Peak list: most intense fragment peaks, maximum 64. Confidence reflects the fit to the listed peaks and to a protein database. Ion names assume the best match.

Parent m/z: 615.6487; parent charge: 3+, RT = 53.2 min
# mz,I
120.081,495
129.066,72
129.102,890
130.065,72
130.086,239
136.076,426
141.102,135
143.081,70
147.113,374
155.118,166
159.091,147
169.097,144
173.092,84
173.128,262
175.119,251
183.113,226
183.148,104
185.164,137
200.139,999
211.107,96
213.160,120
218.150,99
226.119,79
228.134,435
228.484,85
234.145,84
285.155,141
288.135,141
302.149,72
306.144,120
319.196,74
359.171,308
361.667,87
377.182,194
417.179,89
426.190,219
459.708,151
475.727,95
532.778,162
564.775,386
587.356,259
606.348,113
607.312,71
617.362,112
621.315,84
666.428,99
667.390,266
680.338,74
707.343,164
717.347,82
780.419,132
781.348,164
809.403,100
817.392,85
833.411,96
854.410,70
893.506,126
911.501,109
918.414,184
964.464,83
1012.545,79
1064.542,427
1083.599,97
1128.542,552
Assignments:
ion	m/z
y1	147.113
y2	234.145
y7	781.348
y8	918.414
y8²⁺	459.708
y10	1128.542
y10²⁺	564.775
y11²⁺	621.315
y15²⁺	809.403
b2	228.134
b3	285.155
y1-H2O	129.102
y1-NH3	130.086
y3-NH3²⁺	173.092
y7-CH4SO	717.347
y8-CH4SO	854.410
y10-CH4SO	1064.542
y10-CH4SO²⁺	532.778
b2-NH3	211.107
a2	200.139
GFT-H2O internal	288.135
GFT internal	306.144
GFTA internal	377.182
Imm-F	120.081
Likeliest peptide: NLGFTAIPLHGQM[+15.9949]SQSK, 99%
Modifications: oxidation on M13
Chemical formula: C80H129N23O25S
Precursor error: -0.4 ppm
Explained intensity: 55%
Source protein: Probable ATP-dependent RNA helicase DDX47 (DDX47, Q9H0S4)
Location: 285-301
Protein's organism: Homo sapiens
Neutral mass: 1843.924 Da
Order not shown by the fragments: N1-L2, F4-A6, P8-L9, G11-Q15

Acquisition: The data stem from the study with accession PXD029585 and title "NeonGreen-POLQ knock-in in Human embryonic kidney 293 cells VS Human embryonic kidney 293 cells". The sample material stems from Homo sapiens. Sample details: strain: HEK-293T; material: nuclear extract; extract: mNeonGreen-Trap immunoprecipitation. The protease here was trypsin. Setup: Orbitrap Exploris 480, HCD.